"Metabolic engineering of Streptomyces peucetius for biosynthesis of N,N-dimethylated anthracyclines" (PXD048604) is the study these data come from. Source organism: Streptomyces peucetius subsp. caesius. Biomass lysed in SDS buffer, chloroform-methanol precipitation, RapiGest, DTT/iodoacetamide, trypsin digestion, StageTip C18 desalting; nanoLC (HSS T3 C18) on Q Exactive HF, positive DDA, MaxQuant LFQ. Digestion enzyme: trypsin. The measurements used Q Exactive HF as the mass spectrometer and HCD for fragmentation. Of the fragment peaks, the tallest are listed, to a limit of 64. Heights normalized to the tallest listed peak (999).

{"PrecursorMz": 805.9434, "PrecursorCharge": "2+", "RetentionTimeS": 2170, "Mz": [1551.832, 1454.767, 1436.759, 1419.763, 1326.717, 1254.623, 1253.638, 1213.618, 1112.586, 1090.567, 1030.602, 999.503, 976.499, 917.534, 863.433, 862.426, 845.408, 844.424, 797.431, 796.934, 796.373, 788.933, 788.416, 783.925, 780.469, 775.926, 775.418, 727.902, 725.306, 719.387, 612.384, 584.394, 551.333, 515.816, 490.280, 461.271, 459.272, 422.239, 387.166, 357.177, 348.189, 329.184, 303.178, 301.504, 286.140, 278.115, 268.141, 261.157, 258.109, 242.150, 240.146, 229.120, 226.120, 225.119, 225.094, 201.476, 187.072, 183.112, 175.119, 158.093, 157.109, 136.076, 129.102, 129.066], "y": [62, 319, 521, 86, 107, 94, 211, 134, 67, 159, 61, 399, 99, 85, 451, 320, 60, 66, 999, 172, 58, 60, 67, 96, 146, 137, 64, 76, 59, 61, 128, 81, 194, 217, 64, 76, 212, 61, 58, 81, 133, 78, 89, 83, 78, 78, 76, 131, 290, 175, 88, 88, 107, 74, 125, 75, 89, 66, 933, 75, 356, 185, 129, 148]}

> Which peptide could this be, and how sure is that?
RQLTIPAHLAYGDR (99%)

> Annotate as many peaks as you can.
175.119: y1
999.503: y9
1112.586: y10
1213.618: y11
1326.717: y12
1454.767: y13
727.902: y13 2+
612.384: b5
780.469: b7
917.534: b8
459.272: b8 2+
1030.602: b9
515.816: b9 2+
551.333: b10 2+
1436.759: b13
157.109: y1-H2O
158.093: y1-NH3
719.387: y13-NH3 2+
268.141: b2-NH3
1419.763: b13-NH3
796.934: parent-H2O 2+
797.431: parent-NH3 2+
242.150: int(QL)
490.280: int(PAHLA)
136.076: imm. Y
Probably co-isolated: AGEVYNIGGGTELSNK, 2+, precursor 804.89. Ions: b2 129.066, b3 258.109, y2 261.157, y3 348.189, b4 357.177, y4 461.271, y9 862.426